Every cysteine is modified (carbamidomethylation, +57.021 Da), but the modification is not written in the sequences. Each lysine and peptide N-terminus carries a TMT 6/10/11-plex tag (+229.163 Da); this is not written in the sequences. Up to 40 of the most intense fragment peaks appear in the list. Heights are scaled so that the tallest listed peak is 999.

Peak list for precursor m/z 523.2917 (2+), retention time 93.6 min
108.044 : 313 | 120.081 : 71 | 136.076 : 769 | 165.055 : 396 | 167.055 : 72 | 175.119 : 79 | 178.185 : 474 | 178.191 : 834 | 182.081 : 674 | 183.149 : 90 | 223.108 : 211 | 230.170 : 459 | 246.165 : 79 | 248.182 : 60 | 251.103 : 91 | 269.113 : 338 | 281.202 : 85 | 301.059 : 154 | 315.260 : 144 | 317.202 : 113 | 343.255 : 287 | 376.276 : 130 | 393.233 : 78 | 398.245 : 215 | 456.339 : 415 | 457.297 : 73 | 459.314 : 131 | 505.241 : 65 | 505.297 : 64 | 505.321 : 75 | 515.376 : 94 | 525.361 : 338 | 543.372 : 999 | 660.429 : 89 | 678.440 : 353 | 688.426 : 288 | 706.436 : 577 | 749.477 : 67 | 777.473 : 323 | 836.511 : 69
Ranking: {"LLSYASY": "very high"}
Elemental formula: C47[13C]4H77N8[15N]O14
Error: -0.6 ppm
Explained intensity: 61%
Backbone bonds with an ion: 6 of 6
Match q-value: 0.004
Organism: Homo sapiens
Cleavage: one end was not made by the enzyme
Stretches of unproven order: none
Fragment annotation: 543.372 b3, 136.076 Y immonium, 182.081 y1, 706.436 b4, 230.170 whole tag, 456.339 b2, 678.440 a4, 525.361 b3-18, 269.113 y2, 777.473 b5, 688.426 b4-18, 343.255 b1, 315.260 a1, 515.376 a3, 251.103 y2-18, 749.477 a5

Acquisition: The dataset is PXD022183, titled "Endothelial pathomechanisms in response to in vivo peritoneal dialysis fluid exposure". The biological source of the sample is Homo sapiens. Protein digestion was performed with trypsin. Tandem mass spectra were obtained on Q Exactive by means of HCD fragmentation.